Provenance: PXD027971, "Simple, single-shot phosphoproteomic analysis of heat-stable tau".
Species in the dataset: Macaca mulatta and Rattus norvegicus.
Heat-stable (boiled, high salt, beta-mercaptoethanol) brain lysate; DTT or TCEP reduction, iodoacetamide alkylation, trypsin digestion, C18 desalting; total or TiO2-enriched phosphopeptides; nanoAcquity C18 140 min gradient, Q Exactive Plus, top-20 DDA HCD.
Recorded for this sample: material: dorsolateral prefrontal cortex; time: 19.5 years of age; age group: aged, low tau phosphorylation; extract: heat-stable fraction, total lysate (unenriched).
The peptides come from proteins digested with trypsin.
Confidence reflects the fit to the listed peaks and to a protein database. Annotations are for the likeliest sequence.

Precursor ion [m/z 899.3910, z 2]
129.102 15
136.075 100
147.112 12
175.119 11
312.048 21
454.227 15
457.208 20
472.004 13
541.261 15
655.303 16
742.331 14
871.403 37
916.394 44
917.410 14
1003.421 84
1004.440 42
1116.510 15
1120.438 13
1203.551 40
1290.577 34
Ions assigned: [(147.112, "y1 +K"), (454.227, "y4 +GSY"), (541.261, "y5 +S"), (655.303, "y6 +N"), (742.331, "y7 +S"), (916.394, "y9 +SS"), (1003.421, "y10 +S"), (1116.510, "y11 +L"), (1203.551, "y12 +S"), (1290.577, "y13 +S"), (129.102, "y1-H2O"), (136.075, "imm Y")]
Ranked matches:
* DAYGTSSLSSSSNSGSYK | 0.99
Mods: none | Molecular formula: C73H112N20O33 | Calculated mass: 1796.7701 Da | Precursor mass error: -1.5 ppm | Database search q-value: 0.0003 | Neutral mass: 1796.767 Da | Order taken from the database: D1-T5, G15-Y17